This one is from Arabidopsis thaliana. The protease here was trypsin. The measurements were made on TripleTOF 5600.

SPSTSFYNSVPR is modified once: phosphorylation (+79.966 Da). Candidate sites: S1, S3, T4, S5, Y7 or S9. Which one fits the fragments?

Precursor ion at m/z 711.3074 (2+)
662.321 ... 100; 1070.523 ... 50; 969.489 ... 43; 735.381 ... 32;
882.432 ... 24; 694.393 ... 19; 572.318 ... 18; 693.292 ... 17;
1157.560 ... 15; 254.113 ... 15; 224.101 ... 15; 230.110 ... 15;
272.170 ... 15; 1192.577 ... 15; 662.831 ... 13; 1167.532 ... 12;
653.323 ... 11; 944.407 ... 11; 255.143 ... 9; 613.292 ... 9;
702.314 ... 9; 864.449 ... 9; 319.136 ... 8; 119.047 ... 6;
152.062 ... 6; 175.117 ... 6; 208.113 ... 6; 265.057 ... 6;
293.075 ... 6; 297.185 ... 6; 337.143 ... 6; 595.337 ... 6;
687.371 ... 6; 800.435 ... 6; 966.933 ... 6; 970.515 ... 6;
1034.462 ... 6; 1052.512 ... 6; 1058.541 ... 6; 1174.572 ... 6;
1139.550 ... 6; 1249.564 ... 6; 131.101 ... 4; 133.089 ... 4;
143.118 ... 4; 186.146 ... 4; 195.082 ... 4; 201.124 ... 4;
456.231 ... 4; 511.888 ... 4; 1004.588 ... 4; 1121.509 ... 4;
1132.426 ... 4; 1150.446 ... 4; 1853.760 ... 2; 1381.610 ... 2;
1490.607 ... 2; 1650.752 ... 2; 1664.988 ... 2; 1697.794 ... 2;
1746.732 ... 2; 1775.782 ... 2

The observation of b2 at 265.057 and y10 at 1157.560 is consistent with S1 and inconsistent with S3. Fits S1, not T4: b2 at 265.057, y9 at 1070.523 and y10 at 1157.560. Judged by y8 at 969.489, y9 at 1070.523 and y10 at 1157.560, the fit is to S1 and not to S5. The modification lies on S1, hence S[+79.9663]PSTSFYNSVPR.

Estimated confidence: 0.99
What each peak is: 175.117 (y1); 254.113 (b3-H3PO4); 255.143 (y2-NH3); 265.057 (b2); 272.170 (y2); 572.318 (y5); 662.321 (p-H3PO4++); 702.314 (p-H2O++); 735.381 (y6); 864.449 (y7-H2O); 882.432 (y7); 969.489 (y8); 1052.512 (y9-H2O); 1070.523 (y9); 1132.426 (b10-H2O); 1139.550 (y10-H2O); 1150.446 (b10); 1157.560 (y10)